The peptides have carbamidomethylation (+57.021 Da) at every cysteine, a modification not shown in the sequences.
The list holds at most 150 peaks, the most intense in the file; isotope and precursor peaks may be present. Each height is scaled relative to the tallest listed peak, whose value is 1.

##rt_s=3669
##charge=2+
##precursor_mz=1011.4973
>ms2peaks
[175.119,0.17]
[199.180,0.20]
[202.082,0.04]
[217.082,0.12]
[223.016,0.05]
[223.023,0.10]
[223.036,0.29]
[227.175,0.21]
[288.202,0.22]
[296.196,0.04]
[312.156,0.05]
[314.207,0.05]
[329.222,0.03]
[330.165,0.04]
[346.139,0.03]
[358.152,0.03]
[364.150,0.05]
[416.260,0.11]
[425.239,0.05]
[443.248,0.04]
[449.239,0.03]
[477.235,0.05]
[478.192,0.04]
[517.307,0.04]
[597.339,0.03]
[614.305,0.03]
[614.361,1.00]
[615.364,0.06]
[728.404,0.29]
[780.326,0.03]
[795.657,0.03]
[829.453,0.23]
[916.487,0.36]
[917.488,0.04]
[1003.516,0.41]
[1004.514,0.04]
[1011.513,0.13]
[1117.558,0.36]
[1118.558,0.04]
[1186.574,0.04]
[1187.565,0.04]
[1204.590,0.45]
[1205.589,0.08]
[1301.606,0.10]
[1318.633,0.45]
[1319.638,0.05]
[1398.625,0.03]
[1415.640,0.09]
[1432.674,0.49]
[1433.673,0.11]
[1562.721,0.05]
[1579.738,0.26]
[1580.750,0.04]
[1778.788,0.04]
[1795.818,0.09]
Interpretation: ILSEFNNSNSSTNPTQLR - very high
Mods: none
Bonds covered: 16 of 17
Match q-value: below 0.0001
Species: Cajanus cajan
Assigned peaks:
- y1, 175.119
- a2, 199.180
- NS internal, 202.082
- SE internal, 217.082
- b2, 227.175
- y2, 288.202
- b3-H2O, 296.196
- LSE-H2O internal, 312.156
- b3, 314.207
- LSE internal, 330.165
- SEF-H2O internal, 346.139
- SEF internal, 364.150
- y3, 416.260
- b4-H2O, 425.239
- b4, 443.248
- LSEF internal, 477.235
- SEFN internal, 478.192
- y4, 517.307
- y5-NH3, 597.339
- y5, 614.361
- y5 isotope, 615.364
- y6, 728.404
- y7, 829.453
- y8, 916.487
- y8 isotope, 917.488
- y9, 1003.516
- y9 isotope, 1004.514
- y10, 1117.558
- y10 isotope, 1118.558
- y11-H2O, 1186.574
- y11-NH3, 1187.565
- y11, 1204.590
- y11 isotope, 1205.589
- y12-NH3, 1301.606
- y12, 1318.633
- y12 isotope, 1319.638
- y13-NH3, 1415.640
- y13, 1432.674
- y13 isotope, 1433.673
- y14-NH3, 1562.721
- y14, 1579.738
- y14 isotope, 1580.750
- y16-NH3, 1778.788
- y16, 1795.818

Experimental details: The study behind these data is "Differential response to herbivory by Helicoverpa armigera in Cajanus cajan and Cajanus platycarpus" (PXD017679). The sample comes from Cajanus cajan. Protein digestion was performed with trypsin. Spectrometer: Q Exactive HF.